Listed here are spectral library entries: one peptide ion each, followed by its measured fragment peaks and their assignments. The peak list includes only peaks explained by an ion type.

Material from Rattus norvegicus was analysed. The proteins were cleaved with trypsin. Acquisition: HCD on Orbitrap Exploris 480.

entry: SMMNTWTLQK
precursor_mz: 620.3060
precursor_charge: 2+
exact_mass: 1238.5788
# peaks
129.102,17.8 y1-H2O
130.086,11.9 y1-NH3
147.113,24.6 y1
159.092,5.7 Imm-W
191.085,100.0 a2
219.080,63.8 b2
257.163,4.6 y2-H2O
258.143,11.7 y2-NH3
275.171,13.5 y2
388.256,15.1 y3
489.303,26.9 y4
502.259,4.5 y8-H2O 2+
502.756,4.9 y8-H2O 2+ iso1
675.382,26.6 y5
776.430,32.2 y6
873.446,20.2 y7-NH3
890.473,56.7 y7
1021.514,68.5 y8
Assignment confidence: fairly high, 90%

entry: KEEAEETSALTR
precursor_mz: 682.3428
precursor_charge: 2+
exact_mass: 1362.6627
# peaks
175.119,21.1 y1
240.133,41.7 b2-H2O
387.185,19.2 b3
458.227,14.7 b4
547.316,16.0 y5
648.366,40.9 y6
777.410,52.5 y7
906.464,43.1 y8
977.490,56.8 y9
1088.518,21.5 b10
1106.536,98.6 y10
1217.571,13.6 y11-H2O
1235.577,100.0 y11
Assignment confidence: high, 99%

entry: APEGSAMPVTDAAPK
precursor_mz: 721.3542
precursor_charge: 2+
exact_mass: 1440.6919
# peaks
199.108,5.9 int PE-CO
226.155,6.9 y2-H2O
227.103,16.9 int PE
244.165,48.3 y2
284.124,12.7 int PEG
298.140,16.5 b3
315.203,6.9 y3
355.162,8.0 b4
371.157,5.7 int PEGS
386.240,13.9 y4
399.721,2.3 y8 2+
413.202,5.4 int PVTD
414.199,4.6 a5
424.182,8.6 b5-H2O
442.192,12.4 b5
484.243,3.9 y5-NH3
485.236,5.8 a6
495.221,10.0 b6-H2O
501.267,4.4 y5
513.230,14.8 b6
573.233,10.3 int PEGSAM
602.314,8.7 y6
616.276,6.5 a7
626.257,7.2 b7-H2O
644.271,19.5 b7
676.831,5.6 y14-H2O 2+
685.834,45.6 y14 2+
712.346,14.2 parent-H2O 2+
798.435,100.0 y8
840.399,5.3 b9
929.475,32.3 y9
1000.513,25.7 y10
1056.463,7.9 b11
1087.545,16.3 y11
1109.495,2.2 b12-H2O
1110.500,2.8 b12-H2O iso1
1127.512,6.3 b12
1144.567,39.7 y12
1180.537,2.7 b13-H2O
1198.539,8.1 b13
1255.600,4.4 y13-H2O
1273.609,29.7 y13
Assignment confidence: high, 99%